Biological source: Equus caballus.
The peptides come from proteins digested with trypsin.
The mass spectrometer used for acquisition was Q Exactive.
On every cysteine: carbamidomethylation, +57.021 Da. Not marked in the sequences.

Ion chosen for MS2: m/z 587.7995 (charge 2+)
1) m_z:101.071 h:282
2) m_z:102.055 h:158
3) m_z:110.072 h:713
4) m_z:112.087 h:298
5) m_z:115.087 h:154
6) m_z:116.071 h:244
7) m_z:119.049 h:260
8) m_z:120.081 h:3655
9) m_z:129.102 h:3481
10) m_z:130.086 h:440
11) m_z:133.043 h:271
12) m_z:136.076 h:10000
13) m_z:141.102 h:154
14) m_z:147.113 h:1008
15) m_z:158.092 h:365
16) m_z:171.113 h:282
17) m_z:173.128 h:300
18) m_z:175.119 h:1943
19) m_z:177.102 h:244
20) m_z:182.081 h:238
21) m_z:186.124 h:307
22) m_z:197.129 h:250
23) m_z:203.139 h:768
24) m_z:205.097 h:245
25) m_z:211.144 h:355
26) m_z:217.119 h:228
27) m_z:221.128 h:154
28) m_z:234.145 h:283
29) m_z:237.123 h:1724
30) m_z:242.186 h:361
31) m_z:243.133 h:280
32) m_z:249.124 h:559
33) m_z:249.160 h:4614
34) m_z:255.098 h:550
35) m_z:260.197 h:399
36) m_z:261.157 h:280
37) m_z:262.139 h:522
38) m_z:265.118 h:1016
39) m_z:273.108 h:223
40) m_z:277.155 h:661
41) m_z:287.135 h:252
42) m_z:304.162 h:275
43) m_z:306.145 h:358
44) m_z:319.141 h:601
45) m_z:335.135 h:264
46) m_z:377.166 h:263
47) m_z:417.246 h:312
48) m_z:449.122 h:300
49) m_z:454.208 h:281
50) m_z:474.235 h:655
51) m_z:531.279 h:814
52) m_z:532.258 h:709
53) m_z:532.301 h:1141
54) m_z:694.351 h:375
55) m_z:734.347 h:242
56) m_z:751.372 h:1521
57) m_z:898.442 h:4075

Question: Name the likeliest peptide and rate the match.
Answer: YIFGNYIER
Confidence: 99%

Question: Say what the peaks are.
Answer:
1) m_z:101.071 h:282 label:?
2) m_z:102.055 h:158 label:E immonium
3) m_z:110.072 h:713 label:?
4) m_z:112.087 h:298 label:R-NH3 immonium
5) m_z:115.087 h:154 label:?
6) m_z:116.071 h:244 label:?
7) m_z:119.049 h:260 label:?
8) m_z:120.081 h:3655 label:F immonium
9) m_z:129.102 h:3481 label:?
10) m_z:130.086 h:440 label:?
11) m_z:133.043 h:271 label:?
12) m_z:136.076 h:10000 label:Y immonium
13) m_z:141.102 h:154 label:?
14) m_z:147.113 h:1008 label:?
15) m_z:158.092 h:365 label:y1-NH3
16) m_z:171.113 h:282 label:?
17) m_z:173.128 h:300 label:?
18) m_z:175.119 h:1943 label:y1
19) m_z:177.102 h:244 label:internal-FG-CO
20) m_z:182.081 h:238 label:?
21) m_z:186.124 h:307 label:?
22) m_z:197.129 h:250 label:?
23) m_z:203.139 h:768 label:?
24) m_z:205.097 h:245 label:internal-FG
25) m_z:211.144 h:355 label:?
26) m_z:217.119 h:228 label:?
27) m_z:221.128 h:154 label:?
28) m_z:234.145 h:283 label:?
29) m_z:237.123 h:1724 label:?
30) m_z:242.186 h:361 label:?
31) m_z:243.133 h:280 label:internal-IE
32) m_z:249.124 h:559 label:?
33) m_z:249.160 h:4614 label:a2
34) m_z:255.098 h:550 label:?
35) m_z:260.197 h:399 label:?
36) m_z:261.157 h:280 label:?
37) m_z:262.139 h:522 label:?
38) m_z:265.118 h:1016 label:?
39) m_z:273.108 h:223 label:?
40) m_z:277.155 h:661 label:b2
41) m_z:287.135 h:252 label:y2-NH3
42) m_z:304.162 h:275 label:y2
43) m_z:306.145 h:358 label:?
44) m_z:319.141 h:601 label:internal-FGN
45) m_z:335.135 h:264 label:internal-GNY
46) m_z:377.166 h:263 label:?
47) m_z:417.246 h:312 label:y3
48) m_z:449.122 h:300 label:?
49) m_z:454.208 h:281 label:?
50) m_z:474.235 h:655 label:?
51) m_z:531.279 h:814 label:?
52) m_z:532.258 h:709 label:?
53) m_z:532.301 h:1141 label:?
54) m_z:694.351 h:375 label:y5
55) m_z:734.347 h:242 label:y6-NH3
56) m_z:751.372 h:1521 label:y6
57) m_z:898.442 h:4075 label:y7

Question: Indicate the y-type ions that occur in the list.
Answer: y1, y2, y3, y5, y6 and y7.

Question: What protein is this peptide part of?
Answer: Inter-alpha-trypsin inhibitor heavy chain H3 (ITIH3, F7AE68), residues 541 to 549.